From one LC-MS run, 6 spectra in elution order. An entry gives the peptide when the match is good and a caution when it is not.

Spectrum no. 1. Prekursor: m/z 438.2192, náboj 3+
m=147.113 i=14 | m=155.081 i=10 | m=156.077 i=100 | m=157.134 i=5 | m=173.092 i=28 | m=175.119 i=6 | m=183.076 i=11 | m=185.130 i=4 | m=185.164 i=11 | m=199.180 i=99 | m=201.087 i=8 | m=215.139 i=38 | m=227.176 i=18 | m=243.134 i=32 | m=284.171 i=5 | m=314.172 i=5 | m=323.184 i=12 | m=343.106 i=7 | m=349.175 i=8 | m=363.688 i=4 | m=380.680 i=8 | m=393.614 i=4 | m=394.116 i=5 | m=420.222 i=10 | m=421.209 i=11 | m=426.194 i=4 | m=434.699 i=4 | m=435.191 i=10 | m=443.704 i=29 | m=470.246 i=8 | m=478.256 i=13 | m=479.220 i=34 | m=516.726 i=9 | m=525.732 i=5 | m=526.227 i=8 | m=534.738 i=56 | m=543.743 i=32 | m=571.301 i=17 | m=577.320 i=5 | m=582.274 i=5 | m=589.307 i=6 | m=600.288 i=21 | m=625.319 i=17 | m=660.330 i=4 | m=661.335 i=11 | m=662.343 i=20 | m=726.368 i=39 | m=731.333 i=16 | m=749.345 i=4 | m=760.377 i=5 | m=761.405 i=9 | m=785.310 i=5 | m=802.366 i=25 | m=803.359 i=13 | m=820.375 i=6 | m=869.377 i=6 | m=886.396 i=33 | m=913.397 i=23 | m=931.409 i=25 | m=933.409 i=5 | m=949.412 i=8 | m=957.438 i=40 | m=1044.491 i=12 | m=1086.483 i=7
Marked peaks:
ion	m/z
y1	156.077
y2	284.171
y3	478.256
y4	625.319
y5	726.368
y5(2+)	363.688
y6	886.396
y6(2+)	443.704
y7	957.438
y7(2+)	479.220
y8	1086.483
y8(2+)	543.743
y9(2+)	600.288
b2	227.176
y6-17	869.377
y6-18(2+)	434.699
y6-17(2+)	435.191
y8-18(2+)	534.738
a2	199.180
internal EA-28	173.092
internal EA-18	183.076
internal EA	201.087
internal LE-28	215.139
internal LE	243.134
internal LEA	314.172
internal H[+57.0215]K	323.184
internal TFH[+57.0215]K	571.301
Candidate: LLEAC[+57.0215]TFH[+57.0215]KH
Match confidence: medium
Next best: LLEAC[+57.0215]TFHK[+57.0215]H (very low)
These differ only in where the modification sits.

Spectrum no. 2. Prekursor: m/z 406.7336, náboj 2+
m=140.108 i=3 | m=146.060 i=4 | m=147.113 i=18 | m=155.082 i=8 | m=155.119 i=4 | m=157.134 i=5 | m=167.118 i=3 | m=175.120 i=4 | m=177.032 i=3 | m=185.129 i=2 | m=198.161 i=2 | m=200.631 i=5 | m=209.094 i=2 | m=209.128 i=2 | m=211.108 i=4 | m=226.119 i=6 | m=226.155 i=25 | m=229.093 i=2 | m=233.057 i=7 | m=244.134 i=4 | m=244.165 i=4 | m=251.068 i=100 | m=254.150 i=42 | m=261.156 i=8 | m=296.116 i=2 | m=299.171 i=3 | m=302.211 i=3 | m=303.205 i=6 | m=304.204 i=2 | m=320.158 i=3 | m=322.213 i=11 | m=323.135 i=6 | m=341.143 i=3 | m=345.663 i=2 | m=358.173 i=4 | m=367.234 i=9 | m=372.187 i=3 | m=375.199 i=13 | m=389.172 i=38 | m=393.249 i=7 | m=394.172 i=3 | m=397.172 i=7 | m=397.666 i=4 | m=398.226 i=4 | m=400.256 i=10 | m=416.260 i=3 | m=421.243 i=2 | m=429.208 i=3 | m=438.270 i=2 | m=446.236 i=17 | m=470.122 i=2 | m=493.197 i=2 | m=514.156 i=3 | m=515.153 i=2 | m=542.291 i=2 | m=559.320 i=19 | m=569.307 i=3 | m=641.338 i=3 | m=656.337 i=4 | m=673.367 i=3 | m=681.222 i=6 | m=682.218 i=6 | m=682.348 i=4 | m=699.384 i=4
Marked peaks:
ion	m/z
y1	147.113
y2	261.156
y3	375.199
y4	446.236
y5	559.320
y6	673.367
b1	140.108
b2	254.150
b3	367.234
b4	438.270
y3-17	358.173
y4-17	429.208
y5-17	542.291
y6-17	656.337
b4-17	421.243
a2	226.155
precursor-17(2+)	398.226
internal NLA	299.171
Candidate: [+26.0157]-LNLANNK
Match confidence: fairly high
Next best: none

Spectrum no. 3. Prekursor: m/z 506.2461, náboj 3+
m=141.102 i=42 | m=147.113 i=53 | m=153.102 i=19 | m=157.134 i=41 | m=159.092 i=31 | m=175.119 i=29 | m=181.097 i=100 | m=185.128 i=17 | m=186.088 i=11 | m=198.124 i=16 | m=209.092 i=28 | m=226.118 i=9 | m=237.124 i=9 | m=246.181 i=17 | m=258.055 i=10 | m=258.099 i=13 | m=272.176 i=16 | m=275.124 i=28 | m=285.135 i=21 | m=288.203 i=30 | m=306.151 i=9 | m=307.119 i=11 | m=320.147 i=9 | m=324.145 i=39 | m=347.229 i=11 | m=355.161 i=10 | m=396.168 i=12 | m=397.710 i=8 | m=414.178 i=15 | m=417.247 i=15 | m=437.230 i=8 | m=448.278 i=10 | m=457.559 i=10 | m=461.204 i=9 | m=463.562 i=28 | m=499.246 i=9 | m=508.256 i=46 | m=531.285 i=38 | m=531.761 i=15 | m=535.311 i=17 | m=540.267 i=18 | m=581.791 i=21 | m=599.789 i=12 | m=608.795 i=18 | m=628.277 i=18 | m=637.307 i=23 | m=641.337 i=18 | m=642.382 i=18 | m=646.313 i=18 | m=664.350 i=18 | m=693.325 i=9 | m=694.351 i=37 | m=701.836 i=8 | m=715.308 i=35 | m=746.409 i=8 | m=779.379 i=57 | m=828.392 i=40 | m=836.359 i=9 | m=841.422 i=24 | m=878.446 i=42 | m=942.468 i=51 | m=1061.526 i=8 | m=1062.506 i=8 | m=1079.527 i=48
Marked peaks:
ion	m/z
y1	147.113
y2	246.181
y3	347.229
y4	448.278
y5	535.311
y6	664.350
y7	779.379
y8	878.446
y9(2+)	508.256
y10(2+)	581.791
y11(2+)	646.313
b2	226.118
b3	355.161
b5(2+)	320.147
y9-18(2+)	499.246
y11-18(2+)	637.307
b2-17	209.092
b7-17	836.359
a2	198.124
internal EFH-18	396.168
internal EFH	414.178
Candidate: [+26.0157]-QAEFHVDESTTVK
Match confidence: fairly high
Next best: none

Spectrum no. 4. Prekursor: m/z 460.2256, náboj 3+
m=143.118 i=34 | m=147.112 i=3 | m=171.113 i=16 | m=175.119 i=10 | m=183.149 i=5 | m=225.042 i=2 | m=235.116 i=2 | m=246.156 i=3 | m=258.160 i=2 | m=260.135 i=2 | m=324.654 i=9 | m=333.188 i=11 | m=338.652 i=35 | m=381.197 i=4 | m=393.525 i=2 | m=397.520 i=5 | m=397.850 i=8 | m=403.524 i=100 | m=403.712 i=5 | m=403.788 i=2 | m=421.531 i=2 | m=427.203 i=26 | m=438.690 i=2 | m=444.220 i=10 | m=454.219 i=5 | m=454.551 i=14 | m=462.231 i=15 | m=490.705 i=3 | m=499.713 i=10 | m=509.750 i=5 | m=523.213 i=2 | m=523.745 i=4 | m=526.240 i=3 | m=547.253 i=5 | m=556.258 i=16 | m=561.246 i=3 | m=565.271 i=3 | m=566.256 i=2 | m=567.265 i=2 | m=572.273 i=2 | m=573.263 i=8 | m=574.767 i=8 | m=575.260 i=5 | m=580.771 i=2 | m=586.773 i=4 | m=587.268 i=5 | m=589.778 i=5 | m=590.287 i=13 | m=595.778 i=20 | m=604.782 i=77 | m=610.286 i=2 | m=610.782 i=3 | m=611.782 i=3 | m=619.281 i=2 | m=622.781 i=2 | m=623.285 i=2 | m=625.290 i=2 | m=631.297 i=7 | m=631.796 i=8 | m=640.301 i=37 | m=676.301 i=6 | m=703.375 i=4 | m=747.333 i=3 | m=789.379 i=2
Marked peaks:
ion	m/z
y1	175.119
y2	246.156
y3	333.188
y4	462.231
y5	590.287
y6	703.375
y9(2+)	499.713
y10(2+)	556.258
y11(2+)	604.782
y11(3+)	403.524
y12(2+)	640.301
y12(3+)	427.203
b2	171.113
b7	676.301
b8	789.379
y4-18	444.220
y5-18	572.273
y5-17	573.263
y9-18(2+)	490.705
y10-18(2+)	547.253
y11-18(2+)	595.778
y12-18(2+)	631.297
a2	143.118
precursor-18(3+)	454.219
precursor-17(3+)	454.551
internal PLGAE[+37.9469]L	619.281
y12-18(2+) 13C	631.796
Candidate: VAPLGAELQESAR with a calcium ion in place of two protons (+37.947 Da); the site is not settled
Match confidence: fairly high
Next best: none

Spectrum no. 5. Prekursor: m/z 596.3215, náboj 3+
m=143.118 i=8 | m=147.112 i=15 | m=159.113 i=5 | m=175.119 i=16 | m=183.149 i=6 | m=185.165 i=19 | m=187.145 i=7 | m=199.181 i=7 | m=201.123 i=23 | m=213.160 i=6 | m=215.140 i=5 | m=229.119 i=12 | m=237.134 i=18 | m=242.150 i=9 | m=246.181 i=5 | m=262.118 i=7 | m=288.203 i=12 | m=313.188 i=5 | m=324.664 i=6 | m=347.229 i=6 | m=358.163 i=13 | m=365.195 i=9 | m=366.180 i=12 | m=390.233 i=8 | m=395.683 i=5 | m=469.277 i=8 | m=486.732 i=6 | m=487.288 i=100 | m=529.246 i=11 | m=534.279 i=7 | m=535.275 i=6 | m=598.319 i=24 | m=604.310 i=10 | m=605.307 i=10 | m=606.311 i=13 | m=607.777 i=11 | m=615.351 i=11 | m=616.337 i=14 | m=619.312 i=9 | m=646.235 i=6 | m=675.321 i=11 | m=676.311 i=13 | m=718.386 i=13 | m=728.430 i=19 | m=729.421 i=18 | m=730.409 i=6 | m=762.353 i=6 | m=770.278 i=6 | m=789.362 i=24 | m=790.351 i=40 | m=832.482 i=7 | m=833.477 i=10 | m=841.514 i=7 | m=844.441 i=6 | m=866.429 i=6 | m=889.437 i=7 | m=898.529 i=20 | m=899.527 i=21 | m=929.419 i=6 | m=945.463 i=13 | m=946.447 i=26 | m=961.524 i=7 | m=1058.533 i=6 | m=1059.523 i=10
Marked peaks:
ion	m/z
y1	147.112
y2	246.181
y4	390.233
y5	487.288
y6	615.351
y7	728.430
y8	841.514
y9	898.529
y15(2+)	844.441
b2	237.134
b3	366.180
b4	529.246
b5	676.311
b6	790.351
b6(2+)	395.683
b7	889.437
b8	946.447
b9	1059.523
y5-18	469.277
y6-17	598.319
b8-17	929.419
a6	762.353
internal IQ	242.150
internal FN	262.118
y9 13C	899.527
Candidate: VHQ[+0.9840]YFNVGLIQPGSVK
Match confidence: medium
Next best: VHQYFN[+0.9840]VGLIQPGSVK (very low)
These differ only in where the modification sits.

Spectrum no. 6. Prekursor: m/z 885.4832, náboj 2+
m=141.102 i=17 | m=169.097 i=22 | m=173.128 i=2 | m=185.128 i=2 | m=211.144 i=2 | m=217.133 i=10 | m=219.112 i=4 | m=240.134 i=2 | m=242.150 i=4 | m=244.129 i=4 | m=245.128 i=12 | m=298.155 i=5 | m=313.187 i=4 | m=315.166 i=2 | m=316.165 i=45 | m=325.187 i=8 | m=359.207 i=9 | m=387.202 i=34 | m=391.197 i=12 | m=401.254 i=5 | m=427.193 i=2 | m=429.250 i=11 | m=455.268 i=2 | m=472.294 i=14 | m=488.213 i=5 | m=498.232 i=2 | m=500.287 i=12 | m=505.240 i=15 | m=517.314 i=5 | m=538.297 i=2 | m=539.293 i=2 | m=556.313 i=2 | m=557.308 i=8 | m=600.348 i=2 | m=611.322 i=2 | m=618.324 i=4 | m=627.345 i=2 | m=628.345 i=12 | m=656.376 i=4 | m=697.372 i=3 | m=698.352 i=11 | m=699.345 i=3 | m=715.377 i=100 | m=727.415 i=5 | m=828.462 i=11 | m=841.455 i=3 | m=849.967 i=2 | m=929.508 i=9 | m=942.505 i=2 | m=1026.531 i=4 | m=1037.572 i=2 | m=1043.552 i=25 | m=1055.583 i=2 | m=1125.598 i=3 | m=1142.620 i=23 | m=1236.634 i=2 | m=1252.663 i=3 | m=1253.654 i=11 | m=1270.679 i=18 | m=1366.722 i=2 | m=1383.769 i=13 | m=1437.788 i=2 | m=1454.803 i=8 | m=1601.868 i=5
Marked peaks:
ion	m/z
y2	244.129
y3	391.197
y4	505.240
y5	618.324
y6	715.377
y7	828.462
y8	929.508
y9	1043.552
y10	1142.620
y11	1270.679
y12	1383.769
y13	1454.803
y14	1601.868
y15(2+)	849.967
b2	169.097
b3	316.165
b4	387.202
b5	500.287
b6	628.345
b7	727.415
b8	841.455
b9	942.505
b10	1055.583
y4-17	488.213
y6-18	697.372
y6-17	698.352
y9-17	1026.531
y10-17	1125.598
y11-18	1252.663
y11-17	1253.654
b3-18	298.155
b6-17	611.322
b10-18	1037.572
a2	141.102
a4	359.207
a5	472.294
a6	600.348
internal AL	185.128
internal LP	211.144
internal PF-28	217.133
internal FA	219.112
internal LQ	242.150
internal PF	245.128
internal ALQ	313.187
internal VNT	315.166
internal PLN	325.187
internal PFAL	429.250
internal PFALQ	557.308
internal PFALQV	656.376
Candidate: APFALQVNTLPLNFD[-18.0106]K
Match confidence: fairly high
Next best: none

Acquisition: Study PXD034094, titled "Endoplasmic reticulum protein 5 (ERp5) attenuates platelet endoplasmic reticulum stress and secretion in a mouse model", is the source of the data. The biological material was derived from Mus musculus. Conditions of this sample: genotype: wild type; material: platelet releasate; treatment: thrombin 0.5 U/ml; time: 5 min; sex: male. Digested with trypsin. Setup: Q Exactive HF, HCD.